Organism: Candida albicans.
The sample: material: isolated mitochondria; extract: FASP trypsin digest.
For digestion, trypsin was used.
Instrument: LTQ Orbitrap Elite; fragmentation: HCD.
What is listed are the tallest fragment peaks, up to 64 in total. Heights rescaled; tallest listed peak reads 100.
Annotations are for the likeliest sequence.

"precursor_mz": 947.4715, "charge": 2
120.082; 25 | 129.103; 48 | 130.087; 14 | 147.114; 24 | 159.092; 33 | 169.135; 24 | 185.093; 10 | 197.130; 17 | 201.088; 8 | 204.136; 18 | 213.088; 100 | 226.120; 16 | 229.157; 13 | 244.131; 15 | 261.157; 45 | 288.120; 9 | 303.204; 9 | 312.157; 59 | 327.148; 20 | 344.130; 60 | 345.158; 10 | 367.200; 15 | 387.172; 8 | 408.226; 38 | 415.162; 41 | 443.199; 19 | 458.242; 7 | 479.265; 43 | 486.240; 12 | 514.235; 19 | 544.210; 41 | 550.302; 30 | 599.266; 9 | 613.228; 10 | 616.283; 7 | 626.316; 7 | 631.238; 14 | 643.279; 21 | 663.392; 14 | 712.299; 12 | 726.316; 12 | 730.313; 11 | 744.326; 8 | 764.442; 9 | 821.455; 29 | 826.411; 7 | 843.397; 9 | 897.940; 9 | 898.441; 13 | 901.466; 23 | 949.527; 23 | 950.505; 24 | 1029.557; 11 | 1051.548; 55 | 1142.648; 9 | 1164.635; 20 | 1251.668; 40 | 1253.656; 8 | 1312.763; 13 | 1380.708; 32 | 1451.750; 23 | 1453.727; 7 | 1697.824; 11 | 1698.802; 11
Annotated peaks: 147.114 -> y_1+ +K; 261.157 -> y_2+ +N; 408.226 -> y_3+ +F; 479.265 -> y_4+ +A; 550.302 -> y_5+ +A; 663.392 -> y_6+ +L; 764.442 -> y_7+ +T; 821.455 -> y_8+ +G; 950.505 -> y_9+ +E; 1051.548 -> y_10+ +T; 1164.635 -> y_11+ +I; 1251.668 -> y_12+ +S; 1380.708 -> y_13+ +E; 1451.750 -> y_14+ +A; 1697.824 -> y_16+ +DM; 897.940 -> y_17++ +P; 197.130 -> b_2+ +VP; 312.157 -> b_3+ +D; 443.199 -> b_4+ +M; 514.235 -> b_5+ +A; 643.279 -> b_6+ +E; 730.313 -> b_7+ +S; 843.397 -> b_8+ +I; 129.103 -> y_1-H2O+; 130.087 -> y_1-NH3+; 244.131 -> y_2-NH3+; 712.299 -> b_7-H2O+; 169.135 -> a_2+; 486.240 -> a_5+; 185.093 -> internal PD-CO; 201.088 -> internal AE; 213.088 -> internal PD; 288.120 -> internal AES; 344.130 -> internal PDM; 544.210 -> internal PDMAE; 120.082 -> Imm-F; 898.441 -> y_17++ isotope
ID: VPDMAESITEGTLAAFNK
Estimated confidence: 99%
Mods: none | Chemical formula: C82H132N20O29S | Backbone bonds with an ion: 17 of 17 | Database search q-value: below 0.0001 | From protein: dihydrolipoyllysine-residue succinyltransferase (KGD2, A0A1D8PTH3) | Protein positions: 63-80 | Organism: Candida albicans | Residues whose order the peaks leave open: none